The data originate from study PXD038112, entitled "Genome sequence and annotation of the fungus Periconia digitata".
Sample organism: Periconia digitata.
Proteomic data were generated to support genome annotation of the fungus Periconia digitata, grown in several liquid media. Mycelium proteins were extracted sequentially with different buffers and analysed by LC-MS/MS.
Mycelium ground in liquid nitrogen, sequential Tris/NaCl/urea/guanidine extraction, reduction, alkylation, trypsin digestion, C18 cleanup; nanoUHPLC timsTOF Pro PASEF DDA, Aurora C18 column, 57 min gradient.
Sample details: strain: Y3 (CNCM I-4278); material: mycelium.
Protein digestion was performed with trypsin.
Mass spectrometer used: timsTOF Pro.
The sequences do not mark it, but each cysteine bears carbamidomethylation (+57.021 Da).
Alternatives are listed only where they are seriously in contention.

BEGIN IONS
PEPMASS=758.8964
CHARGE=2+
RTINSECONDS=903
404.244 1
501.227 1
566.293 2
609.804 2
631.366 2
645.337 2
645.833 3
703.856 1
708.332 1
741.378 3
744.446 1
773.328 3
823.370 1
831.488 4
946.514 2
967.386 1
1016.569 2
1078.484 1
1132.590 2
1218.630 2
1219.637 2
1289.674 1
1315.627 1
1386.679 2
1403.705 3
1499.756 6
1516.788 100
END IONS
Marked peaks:
- 404.244: y3 +EKK
- 631.366: y5 +NI
- 744.446: y6 +L
- 831.488: y7 +S
- 1016.569: y9 +AN
- 566.293: y10++ +D
- 1218.630: y11 +S
- 609.804: y11++
- 1289.674: y12 +A
- 645.337: y12++
- 1403.705: y13 +N
- 501.227: b5
- 773.328: b8 +ANS
- 1386.679: y13-NH3
- 1516.788: parent
- 1219.637: y11 isotope
Likeliest peptide: LNASDANSLNIEKK, secure
Modifications: none | Formula: C63H109N19O24 | Theoretical neutral mass: 1515.7893 Da | Cleavages seen: 9 of 13 | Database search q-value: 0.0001 | Species: Periconia digitata